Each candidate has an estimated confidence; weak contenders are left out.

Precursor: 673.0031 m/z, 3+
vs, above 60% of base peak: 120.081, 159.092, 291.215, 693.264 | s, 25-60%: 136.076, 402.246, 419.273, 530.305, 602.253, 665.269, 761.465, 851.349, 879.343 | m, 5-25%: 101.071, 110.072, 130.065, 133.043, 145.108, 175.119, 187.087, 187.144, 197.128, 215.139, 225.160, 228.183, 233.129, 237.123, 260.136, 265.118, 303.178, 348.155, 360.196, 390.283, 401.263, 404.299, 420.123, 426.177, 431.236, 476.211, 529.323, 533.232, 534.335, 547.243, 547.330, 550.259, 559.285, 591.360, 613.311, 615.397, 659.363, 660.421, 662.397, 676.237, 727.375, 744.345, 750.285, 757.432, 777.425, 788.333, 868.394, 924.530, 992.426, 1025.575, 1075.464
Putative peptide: (+144.10)-DSEGC(+57.02)WITYTLQQK(+144.10)
Certainty: near certain
Alternative assignments: none
Modified residues: an iTRAQ 4-plex tag on the N-terminus, carbamidomethylation on C5 and an iTRAQ 4-plex tag on K14 | Calculated mass: 2015.9866 Da | Matched intensity: 65% | Bond coverage: 12 of 13 | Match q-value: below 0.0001 | Neutral mass: 2015.987 Da
Explained peaks: immonium Q 101.07; immonium C(cam) 133.04; immonium Y 136.08; whole tag 145.11; immonium W 159.09; internal IT-CO 187.14; internal IT-H2O 197.13; internal IT 215.14; internal TY-CO 237.12; b1 260.14; internal TY 265.12; y1 291.22; y2-H2O 401.26; y2-NH3 402.25; y2 419.27; b3 476.21; y3-H2O 529.32; y3-NH3 530.31; b4 533.23; y3 547.33; y4 660.42; a5 665.27; b5 693.26; y5 761.47; a6 851.35; b6 879.34; y6 924.53; b7 992.43; y7 1025.58; b8-H2O 1075.46

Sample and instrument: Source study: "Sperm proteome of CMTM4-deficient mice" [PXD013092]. Organism: Mus musculus. Sample conditions: material: sperm; itraq mix: Cmtm4 knockout and wild type. Digestion protease: trypsin. Instrument for these spectra: Q Exactive.